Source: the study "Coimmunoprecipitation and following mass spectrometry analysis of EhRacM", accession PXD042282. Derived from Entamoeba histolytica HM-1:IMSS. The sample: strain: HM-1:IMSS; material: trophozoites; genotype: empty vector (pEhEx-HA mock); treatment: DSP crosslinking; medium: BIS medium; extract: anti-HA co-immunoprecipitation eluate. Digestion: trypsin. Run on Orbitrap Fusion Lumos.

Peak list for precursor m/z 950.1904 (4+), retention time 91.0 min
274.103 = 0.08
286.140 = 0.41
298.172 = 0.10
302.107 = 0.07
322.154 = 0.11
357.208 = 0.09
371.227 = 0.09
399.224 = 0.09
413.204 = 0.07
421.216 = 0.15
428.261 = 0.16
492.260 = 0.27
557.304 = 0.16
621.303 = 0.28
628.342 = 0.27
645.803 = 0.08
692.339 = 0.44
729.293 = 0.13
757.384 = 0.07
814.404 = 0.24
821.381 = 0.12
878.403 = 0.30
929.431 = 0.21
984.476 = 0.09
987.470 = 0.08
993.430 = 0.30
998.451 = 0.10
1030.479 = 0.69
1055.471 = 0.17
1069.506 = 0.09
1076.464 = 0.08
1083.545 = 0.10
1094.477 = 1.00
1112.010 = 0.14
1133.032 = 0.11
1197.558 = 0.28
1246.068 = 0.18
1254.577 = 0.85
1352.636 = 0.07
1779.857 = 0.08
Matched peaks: [(322.154, "y2 +M[+15.9949]R"), (492.260, "y4 +AV"), (621.303, "y5 +E"), (692.339, "y6 +A"), (821.381, "y7 +E"), (878.403, "y8 +G"), (993.430, "y9 +D"), (1094.477, "y10 +T"), (645.803, "y12(2+) +PV"), (286.140, "b3 +N[+0.9840]GI"), (399.224, "b4 +I"), (984.476, "b9"), (1083.545, "b10 +V"), (1779.857, "b15"), (987.470, "b17(2+) +GH"), (1133.032, "b19(2+) +YQ"), (1197.558, "b20(2+) +E"), (1254.577, "b21(2+) +N"), (1352.636, "b23(2+) +PV"), (428.261, "y4-CH4SO"), (557.304, "y5-CH4SO"), (628.342, "y6-CH4SO"), (757.384, "y7-CH4SO"), (814.404, "y8-CH4SO"), (929.431, "y9-CH4SO"), (1030.479, "y10-CH4SO"), (1076.464, "y10-H2O"), (1246.068, "b21-NH3(2+)"), (371.227, "a4"), (274.103, "int(TDG)"), (413.204, "int(PVTD)")]
Proposed peptide: N[+0.9840]GIIDSFVHVYEQYIGHYQENPVTDGEAEAVM[+15.9949]R
Chance of being right: 98%
Modifications: deamidation on N1 and oxidation on M32; Elemental formula: C167H245N43O57S; Error: +0.3 ppm; Matched intensity: 88%; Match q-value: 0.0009; Neutral mass: 3796.732 Da